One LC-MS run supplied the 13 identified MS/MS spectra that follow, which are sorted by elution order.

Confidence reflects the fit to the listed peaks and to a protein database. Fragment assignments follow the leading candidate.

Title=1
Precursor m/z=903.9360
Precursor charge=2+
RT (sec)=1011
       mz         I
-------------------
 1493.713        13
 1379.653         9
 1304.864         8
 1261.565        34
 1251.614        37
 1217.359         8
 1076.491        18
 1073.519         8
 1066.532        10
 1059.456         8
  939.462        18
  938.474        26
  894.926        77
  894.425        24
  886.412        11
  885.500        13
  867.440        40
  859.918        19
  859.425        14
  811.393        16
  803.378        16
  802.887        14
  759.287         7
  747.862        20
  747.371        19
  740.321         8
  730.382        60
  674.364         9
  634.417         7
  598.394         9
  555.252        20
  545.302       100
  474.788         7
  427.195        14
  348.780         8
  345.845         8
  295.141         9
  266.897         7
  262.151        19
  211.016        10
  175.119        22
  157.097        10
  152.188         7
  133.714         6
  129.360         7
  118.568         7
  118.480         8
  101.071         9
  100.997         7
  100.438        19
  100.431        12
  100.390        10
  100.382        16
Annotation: y1 (175.119), y2 (262.151), y5 (545.302), y7 (730.382), y8 (867.440), y9 (938.474), y10 (1066.532), y12 (1251.614), y13 (1379.653), y14 (1493.713), y14²⁺ (747.371), y15²⁺ (811.393), y16²⁺ (859.918), b4 (427.195), b5 (555.252), b7 (740.321), b10 (1076.491), b12 (1261.565), y15-NH3²⁺ (802.887), b3-H2O (295.141), b10-NH3 (1059.456), a2 (157.097), parent-H2O²⁺ (894.425), parent-NH3²⁺ (894.926), Q immonium (101.071)
Interpretation: SPQNQGQQAHGQPSVSR selected as M+1, probability 0.99

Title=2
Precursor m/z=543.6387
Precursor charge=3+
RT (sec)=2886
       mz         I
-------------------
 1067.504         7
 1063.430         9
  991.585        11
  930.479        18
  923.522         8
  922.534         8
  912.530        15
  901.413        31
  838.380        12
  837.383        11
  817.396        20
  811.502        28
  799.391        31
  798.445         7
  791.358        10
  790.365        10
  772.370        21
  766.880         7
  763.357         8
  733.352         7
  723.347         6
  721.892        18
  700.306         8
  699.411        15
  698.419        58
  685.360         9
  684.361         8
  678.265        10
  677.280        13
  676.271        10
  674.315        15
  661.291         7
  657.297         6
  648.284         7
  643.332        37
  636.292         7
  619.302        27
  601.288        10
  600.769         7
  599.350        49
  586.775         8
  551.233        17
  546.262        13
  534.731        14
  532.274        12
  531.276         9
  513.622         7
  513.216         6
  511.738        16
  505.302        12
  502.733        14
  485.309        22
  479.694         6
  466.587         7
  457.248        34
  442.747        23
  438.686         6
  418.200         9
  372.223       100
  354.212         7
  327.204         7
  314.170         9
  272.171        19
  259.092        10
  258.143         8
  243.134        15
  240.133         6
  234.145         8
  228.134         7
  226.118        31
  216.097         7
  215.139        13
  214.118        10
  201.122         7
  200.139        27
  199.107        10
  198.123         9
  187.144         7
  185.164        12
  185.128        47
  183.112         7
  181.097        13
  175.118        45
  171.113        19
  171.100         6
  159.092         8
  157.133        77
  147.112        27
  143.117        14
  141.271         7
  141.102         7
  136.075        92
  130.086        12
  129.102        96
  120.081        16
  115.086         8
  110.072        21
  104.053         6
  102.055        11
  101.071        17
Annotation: y1 (147.112), y3 (372.223), y4 (485.309), y5 (599.350), y6 (698.419), y7 (811.502), y9²⁺ (505.302), b2 (200.139), b6 (532.274), b7 (619.302), b9 (817.396), b10 (930.479), y1-H2O (129.102), y1-NH3 (130.086), y2-NH3 (258.143), y3-H2O (354.212), y9-H2O (991.585), b2-NH3 (183.112), b3-NH3 (240.133), b3-H2O²⁺ (120.081), b5-H2O²⁺ (214.118), b7-H2O (601.288), b9-H2O (799.391), int. LVN (327.204), Q immonium (101.071)
Interpretation: AKGSTSSPTLVNLPQK selected as M+1, probability 0.99

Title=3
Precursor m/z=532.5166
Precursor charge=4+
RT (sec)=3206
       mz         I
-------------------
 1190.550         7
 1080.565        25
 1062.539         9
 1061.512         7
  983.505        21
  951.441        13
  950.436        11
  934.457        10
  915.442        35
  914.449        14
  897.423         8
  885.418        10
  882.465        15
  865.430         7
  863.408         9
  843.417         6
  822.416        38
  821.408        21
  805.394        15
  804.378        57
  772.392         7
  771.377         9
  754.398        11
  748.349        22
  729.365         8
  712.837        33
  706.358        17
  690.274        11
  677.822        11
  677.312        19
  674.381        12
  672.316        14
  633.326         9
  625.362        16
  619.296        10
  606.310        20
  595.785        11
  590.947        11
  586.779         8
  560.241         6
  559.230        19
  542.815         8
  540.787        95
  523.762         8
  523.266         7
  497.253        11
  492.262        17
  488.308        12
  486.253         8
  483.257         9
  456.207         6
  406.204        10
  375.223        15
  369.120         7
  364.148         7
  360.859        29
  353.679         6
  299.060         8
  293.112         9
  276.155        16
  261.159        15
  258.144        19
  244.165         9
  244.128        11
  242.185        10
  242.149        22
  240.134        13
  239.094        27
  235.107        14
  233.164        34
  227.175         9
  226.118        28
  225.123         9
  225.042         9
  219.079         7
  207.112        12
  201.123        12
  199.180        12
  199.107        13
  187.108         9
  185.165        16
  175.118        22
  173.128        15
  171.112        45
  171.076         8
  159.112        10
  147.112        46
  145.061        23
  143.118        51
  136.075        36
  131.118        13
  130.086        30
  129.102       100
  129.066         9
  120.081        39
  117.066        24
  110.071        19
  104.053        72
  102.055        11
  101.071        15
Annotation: y1 (147.112), y2 (276.155), y3 (375.223), y4 (488.308), y5 (625.362), y6 (754.398), y7 (882.465), y8 (983.505), y8²⁺ (492.262), y9 (1080.565), y9²⁺ (540.787), y9³⁺ (360.859), y10²⁺ (606.310), y15²⁺ (885.418), b2 (145.061), b3 (244.128), b7 (729.365), b9 (915.442), y1-H2O (129.102), y1-NH3 (130.086), y2-H2O (258.144), y7-NH3 (865.430), y8-H2O²⁺ (483.257), y13-NH3²⁺ (748.349), b3-H2O (226.118), b9-H2O (897.423), b13-H2O²⁺ (677.822), a2 (117.066), int. PTQE (456.207), int. IKED (486.253), Q immonium (101.071), E immonium (102.055), M immonium (104.053), H immonium (110.071)
Interpretation: GSVIKEDADMPTQEHLVEK selected as M+1, probability 0.99

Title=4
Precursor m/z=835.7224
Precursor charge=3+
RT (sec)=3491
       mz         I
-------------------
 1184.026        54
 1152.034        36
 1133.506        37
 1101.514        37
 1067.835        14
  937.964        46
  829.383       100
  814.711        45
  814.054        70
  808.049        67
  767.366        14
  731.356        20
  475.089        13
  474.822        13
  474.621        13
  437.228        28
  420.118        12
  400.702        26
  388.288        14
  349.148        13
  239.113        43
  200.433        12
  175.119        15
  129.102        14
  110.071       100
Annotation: y1 (175.119), y7²⁺ (400.702), y13²⁺ (731.356), y17²⁺ (937.964), y20²⁺ (1133.506), y21²⁺ (1184.026), b2 (239.113), y20-CH4SO²⁺ (1101.514), parent-CH4SO³⁺ (814.054), parent-H2O³⁺ (829.383), H immonium (110.071)
Interpretation: HTEM(+15.99)DAQTIAQLGYEGPEGERR selected as M+1, probability 0.90

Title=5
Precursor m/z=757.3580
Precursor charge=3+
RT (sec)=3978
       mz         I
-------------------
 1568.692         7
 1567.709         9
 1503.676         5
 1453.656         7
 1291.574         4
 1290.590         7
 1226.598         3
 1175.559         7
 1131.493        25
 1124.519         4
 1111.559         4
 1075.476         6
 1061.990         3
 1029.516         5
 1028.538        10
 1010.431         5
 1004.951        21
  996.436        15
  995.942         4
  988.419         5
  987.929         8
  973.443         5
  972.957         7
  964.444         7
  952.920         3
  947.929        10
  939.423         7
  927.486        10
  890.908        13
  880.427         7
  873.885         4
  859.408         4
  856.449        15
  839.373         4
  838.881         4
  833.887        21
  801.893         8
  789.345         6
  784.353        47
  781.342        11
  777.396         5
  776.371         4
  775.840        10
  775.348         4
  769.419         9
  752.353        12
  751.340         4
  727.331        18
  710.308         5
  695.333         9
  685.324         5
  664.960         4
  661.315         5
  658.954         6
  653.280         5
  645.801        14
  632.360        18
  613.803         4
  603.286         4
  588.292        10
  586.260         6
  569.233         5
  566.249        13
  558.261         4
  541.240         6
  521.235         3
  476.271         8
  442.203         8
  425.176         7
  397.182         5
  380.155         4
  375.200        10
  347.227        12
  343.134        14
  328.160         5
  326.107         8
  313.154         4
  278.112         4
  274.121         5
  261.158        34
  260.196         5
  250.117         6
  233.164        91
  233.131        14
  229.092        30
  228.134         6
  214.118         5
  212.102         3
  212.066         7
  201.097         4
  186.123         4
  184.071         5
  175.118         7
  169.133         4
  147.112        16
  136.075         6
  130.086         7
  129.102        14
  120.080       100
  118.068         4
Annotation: y1 (147.112), y2 (260.196), y3 (347.227), y4 (476.271), y6 (632.360), y7 (769.419), y8 (856.449), y9 (927.486), y10 (1028.538), y11 (1175.559), y11²⁺ (588.292), y12 (1290.590), y12²⁺ (645.801), y13 (1453.656), y13²⁺ (727.331), y14 (1567.709), y14²⁺ (784.353), y15²⁺ (833.887), y16²⁺ (890.908), y17²⁺ (947.929), y18²⁺ (1004.951), b2 (261.158), b3 (375.200), b5 (603.286), y1-H2O (129.102), y1-NH3 (130.086), y12-CH4SO (1226.598), y12-CH4SO²⁺ (613.803), y13-CH4SO²⁺ (695.333), y14-CH4SO²⁺ (752.353), y14-H2O²⁺ (775.348), y14-NH3²⁺ (775.840), y15-CH4SO²⁺ (801.893), y17-NH3²⁺ (939.423), y18-CH4SO²⁺ (972.957), y18-H2O²⁺ (995.942), b5-NH3 (586.260), b6-NH3 (685.324), b18-H2O²⁺ (996.436), a2 (233.164), parent-NH3³⁺ (751.340), int. NV-CO (186.123), int. NN-CO (201.097), int. NV (214.118), int. LN (228.134), int. NN (229.092), int. NY-CO (250.117), int. NY (278.112), int. NNV (328.160), int. NNN (343.134), int. TASH (397.182), int. NNNV (442.203), F immonium (120.080), Y immonium (136.075)
Interpretation: FLNNNVNYDM(+15.99)TASHGVESLK selected as M+1, probability 0.99

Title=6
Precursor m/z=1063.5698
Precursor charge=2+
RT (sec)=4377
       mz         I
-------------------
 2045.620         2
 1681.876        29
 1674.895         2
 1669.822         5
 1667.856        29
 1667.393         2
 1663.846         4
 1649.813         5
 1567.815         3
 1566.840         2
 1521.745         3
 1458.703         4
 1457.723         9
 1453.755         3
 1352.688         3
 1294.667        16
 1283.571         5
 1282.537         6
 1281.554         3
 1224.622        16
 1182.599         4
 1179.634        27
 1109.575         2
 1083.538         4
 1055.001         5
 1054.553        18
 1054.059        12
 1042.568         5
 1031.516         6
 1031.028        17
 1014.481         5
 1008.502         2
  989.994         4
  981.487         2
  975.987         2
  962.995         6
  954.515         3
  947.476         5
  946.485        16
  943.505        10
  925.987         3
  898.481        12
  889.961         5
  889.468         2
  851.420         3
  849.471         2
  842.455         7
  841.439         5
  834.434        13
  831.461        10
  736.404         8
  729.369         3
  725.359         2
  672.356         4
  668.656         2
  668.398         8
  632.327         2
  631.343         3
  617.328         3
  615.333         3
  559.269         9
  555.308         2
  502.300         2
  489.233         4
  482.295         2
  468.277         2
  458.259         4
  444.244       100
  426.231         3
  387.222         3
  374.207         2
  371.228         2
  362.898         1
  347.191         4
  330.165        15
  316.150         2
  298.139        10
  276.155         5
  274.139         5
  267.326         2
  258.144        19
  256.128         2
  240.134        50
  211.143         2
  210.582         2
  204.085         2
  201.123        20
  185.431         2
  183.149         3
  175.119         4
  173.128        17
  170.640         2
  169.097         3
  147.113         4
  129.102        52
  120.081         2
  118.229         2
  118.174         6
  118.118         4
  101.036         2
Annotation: y1 (147.113), y2 (276.155), y3 (347.191), y4 (444.244), y5 (559.269), y6 (672.356), y8 (842.455), y9 (943.505), y10 (1042.568), y11 (1179.634), y12 (1294.667), y13 (1457.723), y13²⁺ (729.369), y15 (1667.856), y15²⁺ (834.434), y16²⁺ (898.481), y17²⁺ (962.995), b2 (201.123), b3 (330.165), b4 (458.259), b5 (555.308), b6 (668.398), b7 (831.461), b8 (946.485), b9 (1083.538), b10 (1182.599), b13 (1453.755), b14 (1566.840), b15 (1681.876), b15²⁺ (841.439), b16²⁺ (889.961), b18²⁺ (989.994), y1-H2O (129.102), y2-H2O (258.144), y4-H2O (426.231), y16-H2O²⁺ (889.468), b15-H2O (1663.846), b18-NH3²⁺ (981.487), a2 (173.128), parent-H2O²⁺ (1054.059), parent-NH3²⁺ (1054.553), int. PA (169.097), int. PI-CO (183.149), int. PI (211.143), int. PAE (298.139), int. IEK (371.228), int. PIY (374.207), int. IEKP (468.277), int. PIYN(+0.98) (489.233), int. KPIY (502.300), int. PIYN(+0.98)HV (725.359)
Interpretation: SIEKPIYN(+0.98)HVTGLLDPAEK selected as M+1, probability 0.90

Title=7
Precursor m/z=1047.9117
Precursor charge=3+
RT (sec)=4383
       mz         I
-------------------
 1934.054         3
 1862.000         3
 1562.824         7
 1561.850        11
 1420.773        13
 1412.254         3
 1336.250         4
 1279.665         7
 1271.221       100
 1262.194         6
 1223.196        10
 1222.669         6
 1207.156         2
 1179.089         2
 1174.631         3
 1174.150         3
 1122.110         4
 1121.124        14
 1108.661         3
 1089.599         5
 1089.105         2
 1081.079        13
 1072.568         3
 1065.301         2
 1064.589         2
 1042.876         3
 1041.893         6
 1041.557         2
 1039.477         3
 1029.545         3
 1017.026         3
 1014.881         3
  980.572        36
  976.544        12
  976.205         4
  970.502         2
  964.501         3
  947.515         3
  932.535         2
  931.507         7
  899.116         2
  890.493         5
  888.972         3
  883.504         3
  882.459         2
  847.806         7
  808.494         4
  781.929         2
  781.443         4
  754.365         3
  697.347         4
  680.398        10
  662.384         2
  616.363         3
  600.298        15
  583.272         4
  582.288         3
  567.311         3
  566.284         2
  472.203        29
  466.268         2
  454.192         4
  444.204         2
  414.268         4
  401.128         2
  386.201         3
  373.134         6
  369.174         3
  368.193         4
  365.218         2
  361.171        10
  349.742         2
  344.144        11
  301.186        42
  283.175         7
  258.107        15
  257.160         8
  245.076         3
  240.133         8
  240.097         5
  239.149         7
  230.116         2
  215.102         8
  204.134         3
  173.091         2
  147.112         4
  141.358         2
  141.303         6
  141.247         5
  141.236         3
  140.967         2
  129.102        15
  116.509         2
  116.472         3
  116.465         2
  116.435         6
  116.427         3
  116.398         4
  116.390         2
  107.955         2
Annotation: y1 (147.112), y2 (204.134), y3 (301.186), y4 (414.268), y6 (616.363), y9 (883.504), y10 (980.572), y11 (1108.661), y18 (1862.000), y18²⁺ (931.507), y21²⁺ (1089.105), y23²⁺ (1174.150), y24²⁺ (1222.669), y25²⁺ (1271.221), y28³⁺ (976.205), b2 (215.102), b3 (344.144), b4 (472.203), b5 (600.298), b6 (697.347), b9 (964.501), b12 (1279.665), b15 (1561.850), b15²⁺ (781.443), b19²⁺ (1017.026), b20²⁺ (1081.079), b27²⁺ (1420.773), y1-H2O (129.102), y3-H2O (283.175), y15-NH3 (1562.824), y15-NH3²⁺ (781.929), y25-H2O²⁺ (1262.194), b4-H2O (454.192), b5-H2O (582.288), b5-NH3 (583.272), b20-NH3²⁺ (1072.568), b27-NH3²⁺ (1412.254), a4 (444.204), parent-H2O³⁺ (1041.557), parent-NH3³⁺ (1041.893), int. EQ-H2O (240.097), int. DE (245.076), int. QK (257.160), int. EQ (258.107), int. PPGI (365.218), int. EQK-H2O (368.193), int. DEQ (373.134), int. EQK (386.201), int. PPGITT (567.311), y28³⁺ isotope (976.544), y21²⁺ isotope (1089.599)
Interpretation: VDEQKPPGITTLPGKVDEQKPPGITTLPGK selected as M+1, probability 0.99

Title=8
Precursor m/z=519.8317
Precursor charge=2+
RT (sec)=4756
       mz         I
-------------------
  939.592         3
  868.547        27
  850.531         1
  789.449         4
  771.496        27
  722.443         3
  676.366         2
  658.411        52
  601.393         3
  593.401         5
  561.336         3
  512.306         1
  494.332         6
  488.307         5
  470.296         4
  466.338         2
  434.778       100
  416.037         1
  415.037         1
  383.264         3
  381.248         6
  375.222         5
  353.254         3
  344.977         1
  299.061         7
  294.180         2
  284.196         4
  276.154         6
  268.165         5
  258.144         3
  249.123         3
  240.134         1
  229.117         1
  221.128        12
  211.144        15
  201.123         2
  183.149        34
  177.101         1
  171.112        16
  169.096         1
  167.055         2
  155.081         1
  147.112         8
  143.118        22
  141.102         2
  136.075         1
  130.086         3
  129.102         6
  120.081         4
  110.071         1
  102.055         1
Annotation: y1 (147.112), y2 (276.154), y3 (375.222), y4 (488.307), y5 (601.393), y6 (658.411), y7 (771.496), y8 (868.547), y8²⁺ (434.778), y9 (939.592), y9²⁺ (470.296), b2 (171.112), b3 (268.165), b4 (381.248), y1-H2O (129.102), y1-NH3 (130.086), y2-H2O (258.144), y8-H2O (850.531), a2 (143.118), a4 (353.254), int. AP-CO (141.102), int. AP (169.096), int. PL-CO (183.149), int. VE-CO (201.123), int. PL (211.144), int. VE (229.117), int. LGL (284.196), int. GLLV (383.264), int. PLGLL (494.332), int. PLGLLV (593.401), E immonium (102.055)
Interpretation: VAPLGLLVEK, probability 0.99

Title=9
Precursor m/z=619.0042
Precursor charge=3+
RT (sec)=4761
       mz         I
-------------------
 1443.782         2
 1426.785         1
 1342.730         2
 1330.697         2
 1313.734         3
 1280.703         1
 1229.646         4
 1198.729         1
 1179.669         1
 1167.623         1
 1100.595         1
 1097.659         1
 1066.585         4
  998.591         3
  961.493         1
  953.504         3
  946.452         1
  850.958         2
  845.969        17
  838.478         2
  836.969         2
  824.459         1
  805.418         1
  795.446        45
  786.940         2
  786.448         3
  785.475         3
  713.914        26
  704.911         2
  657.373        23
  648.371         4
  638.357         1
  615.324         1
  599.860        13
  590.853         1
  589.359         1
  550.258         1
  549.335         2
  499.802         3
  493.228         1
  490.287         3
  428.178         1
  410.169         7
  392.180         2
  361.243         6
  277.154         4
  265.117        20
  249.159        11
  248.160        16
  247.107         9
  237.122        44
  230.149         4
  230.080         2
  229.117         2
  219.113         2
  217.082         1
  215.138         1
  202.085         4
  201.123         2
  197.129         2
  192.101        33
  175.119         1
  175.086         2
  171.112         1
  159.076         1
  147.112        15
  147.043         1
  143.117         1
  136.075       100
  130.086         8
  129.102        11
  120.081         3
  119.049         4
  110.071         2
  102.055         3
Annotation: y1 (147.112), y2 (248.160), y3 (361.243), y4 (490.287), y5 (589.359), y7 (785.475), y9 (998.591), y9²⁺ (499.802), y10 (1097.659), y10²⁺ (549.335), y11²⁺ (599.860), y12 (1313.734), y12²⁺ (657.373), y13²⁺ (713.914), y14²⁺ (795.446), y15²⁺ (845.969), b2 (265.117), b3 (428.178), y1-H2O (129.102), y1-NH3 (130.086), y2-H2O (230.149), y11-H2O²⁺ (590.853), y12-H2O²⁺ (648.371), y13-H2O²⁺ (704.911), y14-H2O²⁺ (786.448), y14-NH3²⁺ (786.940), y15-H2O²⁺ (836.969), b2-H2O (247.107), b3-H2O (410.169), a2 (237.122), int. PV (197.129), int. TV (201.123), int. LT (215.138), int. DT (217.082), int. LD (229.117), int. YL-CO (249.159), int. YL (277.154), int. YLD (392.180), int. TYLD (493.228), E immonium (102.055), Y immonium (136.075)
Interpretation: YTYLDTVGRPVVELTK selected as M+1, probability 0.99

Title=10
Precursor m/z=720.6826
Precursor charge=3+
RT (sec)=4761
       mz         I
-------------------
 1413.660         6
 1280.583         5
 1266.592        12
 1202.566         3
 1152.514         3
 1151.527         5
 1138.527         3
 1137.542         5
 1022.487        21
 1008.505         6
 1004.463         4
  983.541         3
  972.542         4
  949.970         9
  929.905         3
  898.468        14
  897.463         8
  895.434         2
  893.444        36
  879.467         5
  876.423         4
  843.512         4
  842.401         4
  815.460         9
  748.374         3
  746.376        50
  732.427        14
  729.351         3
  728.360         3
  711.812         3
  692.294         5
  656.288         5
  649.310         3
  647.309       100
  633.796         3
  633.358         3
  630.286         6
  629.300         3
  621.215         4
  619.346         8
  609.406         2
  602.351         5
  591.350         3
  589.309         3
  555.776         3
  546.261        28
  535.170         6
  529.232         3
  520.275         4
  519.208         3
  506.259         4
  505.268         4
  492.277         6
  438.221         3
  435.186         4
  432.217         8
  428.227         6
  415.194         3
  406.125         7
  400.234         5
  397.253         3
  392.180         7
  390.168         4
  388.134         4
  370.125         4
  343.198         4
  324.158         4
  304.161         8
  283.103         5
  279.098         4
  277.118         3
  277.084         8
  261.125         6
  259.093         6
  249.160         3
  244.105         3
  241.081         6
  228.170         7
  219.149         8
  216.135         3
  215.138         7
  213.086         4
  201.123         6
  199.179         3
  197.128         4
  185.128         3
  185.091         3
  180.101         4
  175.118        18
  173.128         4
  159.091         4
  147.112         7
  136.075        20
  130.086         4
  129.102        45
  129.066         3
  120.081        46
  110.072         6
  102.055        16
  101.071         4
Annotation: y1 (175.118), y2 (304.161), y3 (432.217), y4 (546.261), y5 (647.309), y5²⁺ (324.158), y6 (746.376), y7 (893.444), y8 (1022.487), y9 (1151.527), y10 (1280.583), b2 (228.170), b3 (343.198), b4 (506.259), b5 (619.346), b6 (732.427), b7 (879.467), b8 (1008.505), b9 (1137.542), b10 (1266.592), b10²⁺ (633.796), b11 (1413.660), y3-NH3 (415.194), y4-NH3 (529.232), y5-H2O (629.300), y5-NH3 (630.286), y6-H2O (728.360), y6-NH3 (729.351), y7-NH3 (876.423), y7-H2O²⁺ (438.221), b7-CH4SO (815.460), a5 (591.350), int. VT-CO (173.128), int. VT (201.123), int. EE-H2O (241.081), int. EE (259.093), int. LM(+15.99) (261.125), int. M(+15.99)E (277.084), int. EF (277.118), int. DY (279.098), int. EEE-H2O (370.125), int. EEE (388.134), int. LM(+15.99)E (390.168), int. DYL (392.180), int. M(+15.99)EE (406.125), int. DYLL (505.268), int. LM(+15.99)EE (519.208), int. KDYL (520.275), int. M(+15.99)EEE (535.170), Q immonium (101.071), E immonium (102.055), F immonium (120.081), Y immonium (136.075)
Interpretation: VKDYLLM(+15.99)EEEFVTNQER selected as M+1, probability 0.98

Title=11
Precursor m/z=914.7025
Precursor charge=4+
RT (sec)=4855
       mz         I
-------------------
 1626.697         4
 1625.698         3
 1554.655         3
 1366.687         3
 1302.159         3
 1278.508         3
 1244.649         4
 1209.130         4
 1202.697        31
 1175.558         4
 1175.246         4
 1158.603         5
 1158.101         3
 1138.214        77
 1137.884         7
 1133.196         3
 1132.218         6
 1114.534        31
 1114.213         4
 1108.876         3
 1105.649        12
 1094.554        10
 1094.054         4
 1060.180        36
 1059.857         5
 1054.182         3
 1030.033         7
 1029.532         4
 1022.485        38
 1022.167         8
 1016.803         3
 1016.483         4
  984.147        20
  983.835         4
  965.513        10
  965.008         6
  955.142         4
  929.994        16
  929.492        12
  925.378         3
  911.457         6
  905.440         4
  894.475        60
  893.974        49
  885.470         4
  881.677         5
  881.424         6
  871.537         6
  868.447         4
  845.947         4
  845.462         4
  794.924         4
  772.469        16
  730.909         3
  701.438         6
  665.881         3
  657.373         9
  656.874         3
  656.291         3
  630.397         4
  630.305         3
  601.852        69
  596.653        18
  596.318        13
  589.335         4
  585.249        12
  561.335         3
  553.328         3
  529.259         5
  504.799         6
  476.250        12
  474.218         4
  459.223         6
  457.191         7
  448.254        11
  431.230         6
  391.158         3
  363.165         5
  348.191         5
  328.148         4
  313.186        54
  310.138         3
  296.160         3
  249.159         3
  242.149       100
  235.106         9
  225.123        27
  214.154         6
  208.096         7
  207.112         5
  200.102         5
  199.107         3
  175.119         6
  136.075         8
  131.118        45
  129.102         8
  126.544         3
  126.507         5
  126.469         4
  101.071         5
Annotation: y1 (175.119), y6 (630.397), y7 (701.438), y8 (772.469), y9 (871.537), y10²⁺ (504.799), y11 (1105.649), y11²⁺ (553.328), y12 (1202.697), y12²⁺ (601.852), y13²⁺ (665.881), y15²⁺ (794.924), y17²⁺ (893.974), y17³⁺ (596.318), y18²⁺ (929.492), y19²⁺ (965.008), y20²⁺ (1029.532), y21²⁺ (1094.054), y22²⁺ (1158.101), y29³⁺ (1022.167), y30³⁺ (1059.857), y31³⁺ (1114.213), y32³⁺ (1137.884), b2 (242.149), b3 (313.186), b4 (476.250), b5 (589.335), y13-H2O²⁺ (656.874), y13-NH3²⁺ (657.373), y17-NH3²⁺ (885.470), b2-NH3 (225.123), b3-NH3 (296.160), b4-NH3 (459.223), a2 (214.154), a4 (448.254), a5 (561.335), int. PT (199.107), int. QA (200.102), int. AY-CO (207.112), int. AY (235.106), int. PTE-H2O (310.138), int. PTE (328.148), int. AYI (348.191), int. QAY (363.165), int. PTEE (457.191), int. PTEEQ (585.249), Q immonium (101.071), Y immonium (136.075), y17³⁺ isotope (596.653), y17²⁺ isotope (894.475), y18²⁺ isotope (929.994), y19²⁺ isotope (965.513), y20²⁺ isotope (1030.033), y21²⁺ isotope (1094.554), y32³⁺ isotope (1138.214), y22²⁺ isotope (1158.603)
Interpretation: LQAYIDSMEDATKEEAAPTEEQPPHVAAGALLTR selected as M+3, probability 0.99

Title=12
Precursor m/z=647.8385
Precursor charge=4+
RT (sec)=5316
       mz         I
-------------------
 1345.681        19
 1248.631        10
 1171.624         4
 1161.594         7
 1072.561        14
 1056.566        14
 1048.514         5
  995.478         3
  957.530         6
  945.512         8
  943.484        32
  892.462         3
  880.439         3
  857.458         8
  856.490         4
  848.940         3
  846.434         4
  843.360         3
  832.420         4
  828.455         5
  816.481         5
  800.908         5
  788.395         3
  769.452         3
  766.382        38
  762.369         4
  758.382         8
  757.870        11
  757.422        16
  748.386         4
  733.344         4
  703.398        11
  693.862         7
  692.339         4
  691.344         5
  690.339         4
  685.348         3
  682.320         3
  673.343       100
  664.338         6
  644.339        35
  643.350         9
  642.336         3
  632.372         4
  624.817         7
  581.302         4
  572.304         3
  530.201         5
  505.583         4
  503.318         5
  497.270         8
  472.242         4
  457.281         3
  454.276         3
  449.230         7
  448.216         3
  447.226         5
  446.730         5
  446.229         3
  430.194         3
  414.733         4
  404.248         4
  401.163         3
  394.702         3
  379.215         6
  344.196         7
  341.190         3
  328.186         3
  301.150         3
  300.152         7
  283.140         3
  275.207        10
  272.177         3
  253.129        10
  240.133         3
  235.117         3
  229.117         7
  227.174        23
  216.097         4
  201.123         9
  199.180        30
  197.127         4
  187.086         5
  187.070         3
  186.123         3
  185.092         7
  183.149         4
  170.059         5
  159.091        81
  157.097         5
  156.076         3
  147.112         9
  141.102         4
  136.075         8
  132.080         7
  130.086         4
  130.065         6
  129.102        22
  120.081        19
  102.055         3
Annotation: y1 (147.112), y2 (275.207), y3 (404.248), y4 (503.318), y6 (703.398), y7 (816.481), y10 (1161.594), y10²⁺ (581.302), y11 (1248.631), y11²⁺ (624.817), y12 (1345.681), y12²⁺ (673.343), y12³⁺ (449.230), y13²⁺ (766.382), y15²⁺ (880.439), b3 (301.150), b5 (497.270), b6 (644.339), b7 (757.422), b7²⁺ (379.215), b8 (828.455), b8²⁺ (414.733), b9 (943.484), b9²⁺ (472.242), b10 (1056.566), y1-H2O (129.102), y1-NH3 (130.086), y12-H2O²⁺ (664.338), y13-NH3²⁺ (757.870), b3-H2O (283.140), b5-H2O²⁺ (240.133), b14-H2O²⁺ (748.386), int. PS-CO (157.097), int. PS (185.092), int. GK (186.123), int. AD (187.070), int. PV (197.127), int. DI-CO (201.123), int. DI (229.117), int. LAD (300.152), int. PVF (344.196), int. PSSE (401.163), int. PVFL (457.281), E immonium (102.055), F immonium (120.081), W immonium (159.091)
Interpretation: DGKPVFLADIWPSSEEIAEVEKK selected as M+1, probability 0.99

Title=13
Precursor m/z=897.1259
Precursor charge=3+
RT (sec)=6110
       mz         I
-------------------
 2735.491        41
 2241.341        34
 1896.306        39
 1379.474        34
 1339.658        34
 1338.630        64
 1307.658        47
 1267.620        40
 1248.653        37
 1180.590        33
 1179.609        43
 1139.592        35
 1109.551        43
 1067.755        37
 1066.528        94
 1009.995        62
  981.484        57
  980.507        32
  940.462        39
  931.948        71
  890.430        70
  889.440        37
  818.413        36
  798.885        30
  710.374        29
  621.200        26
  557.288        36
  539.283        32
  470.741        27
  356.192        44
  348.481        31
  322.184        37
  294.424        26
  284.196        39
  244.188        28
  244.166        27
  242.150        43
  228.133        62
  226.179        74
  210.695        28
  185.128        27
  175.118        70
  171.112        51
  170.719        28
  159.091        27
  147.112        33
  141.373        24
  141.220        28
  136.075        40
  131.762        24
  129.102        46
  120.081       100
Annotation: y1 (175.118), y6 (818.413), y7 (889.440), y9 (1139.592), y16²⁺ (931.948), y17²⁺ (981.484), y18²⁺ (1009.995), y19²⁺ (1066.528), y21²⁺ (1180.590), b2 (228.133), b5 (557.288), b5-H2O (539.283), b7-NH3 (710.374), int. HLA (322.184), F immonium (120.081), W immonium (159.091)
Interpretation: LNTEVIGVSTDSVFSHLAWIQTDR selected as M+1, probability 0.90

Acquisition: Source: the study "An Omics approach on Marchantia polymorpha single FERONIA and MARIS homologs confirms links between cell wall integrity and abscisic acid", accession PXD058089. Taxonomy: Marchantia polymorpha. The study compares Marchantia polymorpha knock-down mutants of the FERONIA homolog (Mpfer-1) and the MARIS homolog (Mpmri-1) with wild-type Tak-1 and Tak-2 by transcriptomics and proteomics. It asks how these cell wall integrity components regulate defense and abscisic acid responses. Sample conditions: run type: fraction series; material: thallus with rhizoids; pooled conditions: Tak-1, Tak-2, Mpfer-1, Mpmri-1; extract: strong cation exchange fractionation; fraction: SCX fraction 8. Digestion: trypsin. Precursors were fragmented using HCD; instrument: Q Exactive Plus.